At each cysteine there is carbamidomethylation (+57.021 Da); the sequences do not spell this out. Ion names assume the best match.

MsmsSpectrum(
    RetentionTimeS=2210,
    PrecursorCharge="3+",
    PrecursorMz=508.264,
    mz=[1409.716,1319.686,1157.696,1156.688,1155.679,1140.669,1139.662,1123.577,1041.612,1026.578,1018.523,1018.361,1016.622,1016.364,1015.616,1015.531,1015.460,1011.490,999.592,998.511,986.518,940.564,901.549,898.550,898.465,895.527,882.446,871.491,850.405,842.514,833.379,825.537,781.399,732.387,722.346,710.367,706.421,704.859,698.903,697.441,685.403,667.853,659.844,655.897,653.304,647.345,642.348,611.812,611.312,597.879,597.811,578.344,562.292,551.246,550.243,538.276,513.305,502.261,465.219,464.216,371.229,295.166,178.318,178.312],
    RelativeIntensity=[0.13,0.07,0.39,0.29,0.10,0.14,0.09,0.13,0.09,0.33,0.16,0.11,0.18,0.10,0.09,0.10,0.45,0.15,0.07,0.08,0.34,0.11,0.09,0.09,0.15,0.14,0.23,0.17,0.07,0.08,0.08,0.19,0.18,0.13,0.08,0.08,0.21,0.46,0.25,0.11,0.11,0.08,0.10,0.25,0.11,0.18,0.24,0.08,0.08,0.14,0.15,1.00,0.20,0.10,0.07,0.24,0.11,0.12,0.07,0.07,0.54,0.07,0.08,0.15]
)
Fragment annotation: 898.465 y8 | 611.312 y11 2+ | 667.853 y12 2+ | 538.276 z5 | 653.304 z6 | 781.399 z7 | 882.446 z8 | 1011.490 z9 | 659.844 z12 2+ | 710.367 z13 2+ | 513.305 c5 | 642.348 c6 | 871.491 c8 | 986.518 c9 | 1123.577 c10 | 562.292 c10 2+ | 597.811 c11 2+ | 647.345 c12 2+ | 704.859 c13 2+ | 1319.686 z12+H | 502.261 parent-H2O 3+ | 611.812 y11 2+ isotope
Proposed peptide: STLPPETKDHAVDL - 0.99
Modified residues: none | Intensity explained: 34% | Cleavages seen: 12 of 13 | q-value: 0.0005 | Neutral mass: 1521.770 Da | Order not shown by the fragments: none

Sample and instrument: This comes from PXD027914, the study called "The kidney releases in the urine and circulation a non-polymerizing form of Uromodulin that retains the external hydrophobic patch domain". In terms of species, the sample is from Homo sapiens. Protease: chymotrypsin. Fragmentation: EThcD.